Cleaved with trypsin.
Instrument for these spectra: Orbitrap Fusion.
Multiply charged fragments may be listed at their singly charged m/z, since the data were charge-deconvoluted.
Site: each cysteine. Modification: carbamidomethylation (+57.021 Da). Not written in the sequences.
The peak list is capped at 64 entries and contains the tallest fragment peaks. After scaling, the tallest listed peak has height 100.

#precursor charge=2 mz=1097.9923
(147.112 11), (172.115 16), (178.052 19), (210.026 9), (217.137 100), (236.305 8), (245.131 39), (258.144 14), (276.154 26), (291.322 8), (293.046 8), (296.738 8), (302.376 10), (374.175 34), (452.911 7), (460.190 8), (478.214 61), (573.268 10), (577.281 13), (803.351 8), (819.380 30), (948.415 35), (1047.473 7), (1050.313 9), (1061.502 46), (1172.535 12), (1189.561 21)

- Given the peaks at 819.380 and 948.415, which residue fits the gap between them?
  Subtraction gives 129.035, which matches the residue mass of glutamate (E) (129.043).

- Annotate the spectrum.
  147.112 y1 +K, 276.154 y2 +E, 478.214 y4 +SD, 577.281 y5 +V, 819.380 y7 +NQ, 948.415 y8 +E, 1061.502 y9 +I, 1189.561 y10 +Q, 245.131 b2 +MI, 374.175 b3 +E, 573.268 b6 +AGA, 258.144 y2-H2O, 1172.535 y10-NH3, 803.351 y13-NH3^2+, 217.137 a2

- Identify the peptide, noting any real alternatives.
  MIEAGACCIQIENQVSDEK (prob. 99%)

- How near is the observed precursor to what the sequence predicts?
  Compared with the calculated m/z (1097.9925), the error amounts to -0.2 ppm.